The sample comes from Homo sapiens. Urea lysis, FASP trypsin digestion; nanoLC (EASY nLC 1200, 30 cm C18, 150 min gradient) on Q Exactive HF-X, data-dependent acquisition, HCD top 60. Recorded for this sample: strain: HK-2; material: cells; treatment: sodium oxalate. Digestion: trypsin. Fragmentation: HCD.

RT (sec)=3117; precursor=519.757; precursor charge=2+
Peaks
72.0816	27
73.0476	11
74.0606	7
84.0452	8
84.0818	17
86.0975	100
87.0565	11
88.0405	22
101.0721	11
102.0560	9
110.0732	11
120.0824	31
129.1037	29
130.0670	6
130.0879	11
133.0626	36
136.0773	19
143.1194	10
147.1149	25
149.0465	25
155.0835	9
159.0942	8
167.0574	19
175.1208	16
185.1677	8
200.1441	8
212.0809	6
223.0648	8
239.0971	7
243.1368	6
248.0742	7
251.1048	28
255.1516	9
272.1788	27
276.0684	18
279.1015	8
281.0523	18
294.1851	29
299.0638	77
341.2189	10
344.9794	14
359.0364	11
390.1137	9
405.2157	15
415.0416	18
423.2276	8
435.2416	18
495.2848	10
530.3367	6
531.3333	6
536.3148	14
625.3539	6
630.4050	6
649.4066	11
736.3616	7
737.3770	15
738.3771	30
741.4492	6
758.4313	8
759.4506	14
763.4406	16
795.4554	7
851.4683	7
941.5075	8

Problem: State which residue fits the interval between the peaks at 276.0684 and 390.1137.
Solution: The spacing of 114.0453 matches asparagine (N), whose residue mass is 114.0429.

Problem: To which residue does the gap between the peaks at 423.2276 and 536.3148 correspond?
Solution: The gap comes to 113.0872. The residue that fits is leucine or isoleucine (L/I), residue mass 113.0841.

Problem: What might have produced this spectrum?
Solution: DC[Carbamidomethyl]NLLEFK
How sure: very high, 99%

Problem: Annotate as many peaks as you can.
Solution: Imm-L/I (86.10), Imm-F (120.08), y2 (294.19), y1-H2O (129.10), y1 (147.11), a1 (88.04), b2 (276.07), Imm-K-NH3 (84.08), y6 (763.44), y3-H2O (405.22), y4 (536.31), Imm-N (87.06), y5 (649.41), y1-NH3 (130.09), Imm-E (102.06), b3 (390.11), Imm-E-H2O (84.05), y3 (423.23), a2 (248.07)

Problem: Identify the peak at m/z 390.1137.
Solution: The signal at m/z 390.1137 corresponds to b3, namely the first 3 residues (DCN), charge 1+.

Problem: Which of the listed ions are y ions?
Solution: y1, y2, y3, y4, y5 and y6.